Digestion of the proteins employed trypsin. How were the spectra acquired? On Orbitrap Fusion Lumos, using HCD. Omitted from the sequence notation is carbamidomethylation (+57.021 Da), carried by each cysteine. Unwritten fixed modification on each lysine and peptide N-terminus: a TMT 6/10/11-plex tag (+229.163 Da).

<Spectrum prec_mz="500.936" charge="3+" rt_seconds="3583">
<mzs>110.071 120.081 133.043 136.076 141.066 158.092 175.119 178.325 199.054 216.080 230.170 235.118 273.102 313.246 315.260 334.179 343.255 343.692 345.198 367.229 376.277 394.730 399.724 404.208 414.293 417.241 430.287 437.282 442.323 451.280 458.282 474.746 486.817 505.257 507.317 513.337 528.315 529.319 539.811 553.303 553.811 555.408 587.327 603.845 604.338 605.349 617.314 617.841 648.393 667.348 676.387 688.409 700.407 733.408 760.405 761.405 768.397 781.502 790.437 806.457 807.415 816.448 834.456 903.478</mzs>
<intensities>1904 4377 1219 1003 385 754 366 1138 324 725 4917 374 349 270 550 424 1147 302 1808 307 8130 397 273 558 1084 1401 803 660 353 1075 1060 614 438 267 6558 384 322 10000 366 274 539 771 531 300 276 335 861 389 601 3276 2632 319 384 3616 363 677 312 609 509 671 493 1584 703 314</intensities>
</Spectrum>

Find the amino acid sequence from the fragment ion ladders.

With m/z 500.936 and charge 3+, the precursor has a neutral mass of 1499.786 Da.

From a start of water plus a proton (19.018), the y ions read from the C-terminal end:
y1 376.277: +357.259 = K(+229.16)
y2 507.317: +131.040 = M
y3 667.348: +160.031 = C(+57.02)
y4 768.397: +101.049 = T
Gap between the last y ion and the whole peptide (MH+): 732.40 = a stretch that the mass alone does not identify

b ions in order from the N-terminus, measured from a proton (1.007):
b1 343.255: +342.248 = L/I with the terminal +229.16
b2 414.293: +71.038 = A
b3 529.319: +115.026 = D
b4 676.387: +147.068 = F
b5 733.408: +57.021 = G
b6 834.456: +101.048 = T
The last b ion falls 648.33 short of MH+ minus water, which corresponds to a stretch that the mass alone does not identify

The peptide that matches is LADFGTCMK, with a calculated mass of 1499.788 Da. The mass differences alone cannot distinguish L from I.

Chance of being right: 0.99
Interpreted peaks: 376.277: y1, 507.317: y2, 667.348: y3, 334.179: y3++, 768.397: y4, 343.255: b1, 414.293: b2, 529.319: b3, 676.387: b4, 733.408: b5, 834.456: b6, 404.208: y5-H2O++, 816.448: b6-H2O, 315.260: a1, 648.393: a4, 806.457: a6, 120.081: imm F, 133.043: imm C(cam), 230.170: tag ion